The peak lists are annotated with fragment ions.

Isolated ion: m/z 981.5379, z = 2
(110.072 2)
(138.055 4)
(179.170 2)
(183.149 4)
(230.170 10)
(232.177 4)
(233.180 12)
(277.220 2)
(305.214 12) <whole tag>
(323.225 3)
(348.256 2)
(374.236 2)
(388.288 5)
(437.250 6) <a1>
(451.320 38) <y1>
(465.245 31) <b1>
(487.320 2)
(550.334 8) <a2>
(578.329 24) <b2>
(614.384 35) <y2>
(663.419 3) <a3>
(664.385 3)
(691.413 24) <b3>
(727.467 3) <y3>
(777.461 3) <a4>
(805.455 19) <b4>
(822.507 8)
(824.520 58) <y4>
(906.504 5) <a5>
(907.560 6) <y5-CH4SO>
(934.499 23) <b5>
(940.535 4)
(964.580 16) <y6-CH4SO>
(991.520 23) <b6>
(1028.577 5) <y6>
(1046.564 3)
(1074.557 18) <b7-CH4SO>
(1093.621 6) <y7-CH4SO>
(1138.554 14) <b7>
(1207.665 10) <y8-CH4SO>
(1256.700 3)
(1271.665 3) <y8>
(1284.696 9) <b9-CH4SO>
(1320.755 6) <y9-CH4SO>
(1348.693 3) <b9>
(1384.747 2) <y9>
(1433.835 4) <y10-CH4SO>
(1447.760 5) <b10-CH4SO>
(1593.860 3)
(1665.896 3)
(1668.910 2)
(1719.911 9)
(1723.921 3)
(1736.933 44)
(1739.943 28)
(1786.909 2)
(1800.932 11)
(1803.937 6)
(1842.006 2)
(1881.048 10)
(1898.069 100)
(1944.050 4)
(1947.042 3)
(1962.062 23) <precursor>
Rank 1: [TMTpro]-C[Carbamidomethyl]ILNEGM[Oxidation]PIYK[TMTpro]
Assignment confidence: very high
Other contenders: -
PTMs: a TMTpro tag on the N-terminus, carbamidomethylation on C1, oxidation on M7 and a TMTpro tag on K11; Molecular formula: C75[13C]14H146N16[15N]4O24S2; Calculated mass: 1961.0611 Da; Error: +0.1 ppm; Explained intensity: 59%; Backbone bonds with an ion: 10 of 10; Protein: DnaJ homolog subfamily A member 4 (DNAJA4, A0A9F2RAY5); Position in protein: 347-357; Organism: Python bivittatus

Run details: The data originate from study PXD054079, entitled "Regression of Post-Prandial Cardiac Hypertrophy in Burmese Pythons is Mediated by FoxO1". The sample under study is from Python bivittatus. Experimental condition: material: heart ventricle tissue; mixed: pooled feeding timepoints (TMT multiplex). enzyme=trypsin. The mass spectrometer used for acquisition was Q Exactive HF-X. The software merged each recognised isotope cluster into one peak at charge 1.